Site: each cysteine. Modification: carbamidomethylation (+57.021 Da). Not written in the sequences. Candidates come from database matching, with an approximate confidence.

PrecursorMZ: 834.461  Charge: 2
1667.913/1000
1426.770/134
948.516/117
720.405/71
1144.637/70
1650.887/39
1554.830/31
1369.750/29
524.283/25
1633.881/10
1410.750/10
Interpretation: IQGPQPVPGEIK(+86.04)YR
Estimated probability: 35%
Not ruled out: other - 65%
Ions assigned: {"b5": 524.283, "b7": 720.405, "y7": 948.516, "y9": 1144.637, "y11": 1369.750, "y12": 1426.770, "y13": 1554.830, "precursor": 1667.913}

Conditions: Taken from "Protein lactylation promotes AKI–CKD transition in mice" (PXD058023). organism=Mus musculus. Sample conditions: material: kidney. The sample was digested using trypsin. Instrument used: timsTOF Pro. Charge deconvolution was applied to those fragments whose charge was readable.